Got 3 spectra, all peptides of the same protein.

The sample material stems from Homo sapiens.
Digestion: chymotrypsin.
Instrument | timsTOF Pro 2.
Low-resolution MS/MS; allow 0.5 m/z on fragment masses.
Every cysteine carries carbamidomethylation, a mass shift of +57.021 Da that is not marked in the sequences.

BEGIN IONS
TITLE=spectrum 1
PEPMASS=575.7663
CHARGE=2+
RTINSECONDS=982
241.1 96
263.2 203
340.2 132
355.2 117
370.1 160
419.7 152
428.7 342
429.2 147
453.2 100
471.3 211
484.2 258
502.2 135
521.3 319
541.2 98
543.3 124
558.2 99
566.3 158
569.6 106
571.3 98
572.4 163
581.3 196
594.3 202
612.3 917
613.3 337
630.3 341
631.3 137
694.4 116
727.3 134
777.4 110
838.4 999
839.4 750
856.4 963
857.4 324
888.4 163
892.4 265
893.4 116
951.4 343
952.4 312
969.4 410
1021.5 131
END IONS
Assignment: EEDKQPEIY (almost certain, 99%)
Assigned peaks: 838.4 -> b7-H2O | 856.4 -> b7 | 612.3 -> b5-H2O | 969.4 -> b8 | 951.4 -> b8-H2O | 428.7 -> b7^2 | 630.3 -> b5 | 613.3 -> b5-H2O iso1 | 857.4 -> b7 iso1 | 521.3 -> y4 | 892.4 -> y7 | 484.2 -> b4-H2O | 502.2 -> b4 | 727.3 -> b6 | 1021.5 -> y8 | 893.4 -> y7 iso1 | 777.4 -> y6 | 241.1 -> b2-H2O

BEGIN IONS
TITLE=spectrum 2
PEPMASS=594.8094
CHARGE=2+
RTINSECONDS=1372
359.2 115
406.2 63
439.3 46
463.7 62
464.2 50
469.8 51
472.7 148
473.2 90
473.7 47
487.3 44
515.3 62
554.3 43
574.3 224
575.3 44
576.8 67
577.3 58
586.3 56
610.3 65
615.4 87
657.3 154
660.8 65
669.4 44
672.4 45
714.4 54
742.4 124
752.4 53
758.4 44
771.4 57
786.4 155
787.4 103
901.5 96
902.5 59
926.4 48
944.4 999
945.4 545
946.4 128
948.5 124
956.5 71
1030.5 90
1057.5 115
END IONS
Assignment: SAEAKSPASDLL (almost certain, 99%)
Assigned peaks: 944.4 -> b10 | 945.4 -> b10 iso1 | 574.3 -> b6 | 472.7 -> b10^2 | 742.4 -> b8 | 1057.5 -> b11 | 359.2 -> b4 | 901.5 -> y9 | 1030.5 -> y10 | 615.4 -> y6 | 902.5 -> y9 iso1 | 714.4 -> a8 | 926.4 -> b10-H2O | 487.3 -> b5 | 575.3 -> b6 iso1

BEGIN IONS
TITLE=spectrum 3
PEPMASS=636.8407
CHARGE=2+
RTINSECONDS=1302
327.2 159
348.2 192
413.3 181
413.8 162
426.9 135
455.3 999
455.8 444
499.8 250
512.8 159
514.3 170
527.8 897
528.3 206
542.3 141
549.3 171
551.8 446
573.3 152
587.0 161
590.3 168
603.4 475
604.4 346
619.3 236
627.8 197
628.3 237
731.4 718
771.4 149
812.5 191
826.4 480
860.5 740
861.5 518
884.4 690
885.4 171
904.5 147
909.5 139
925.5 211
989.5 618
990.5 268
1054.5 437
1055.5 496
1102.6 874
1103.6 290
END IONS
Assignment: AVLEEQRVELS (almost certain, 99%)
Assigned peaks: 527.8 -> b9^2 | 1102.6 -> y9 | 860.5 -> y7 | 731.4 -> y6 | 989.5 -> y8 | 861.5 -> y7 iso1 | 826.4 -> b7 | 603.4 -> y5 | 551.8 -> y9^2 | 1054.5 -> b9 | 1103.6 -> y9 iso1 | 990.5 -> y8 iso1 | 925.5 -> b8 | 627.8 -> precursor-H2O^2 | 348.2 -> y3 | 413.3 -> b4 | 514.3 -> a5 | 413.8 -> b7^2 | 542.3 -> b5

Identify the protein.
Interphotoreceptor matrix proteoglycan 1 (IMPG1, Q17R60).

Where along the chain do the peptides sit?
AVLEEQRVELS (229-239), SAEAKSPASDLL (312-323), EEDKQPEIY (341-349).

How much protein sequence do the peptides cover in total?
4% of the sequence (32 out of 797 residues).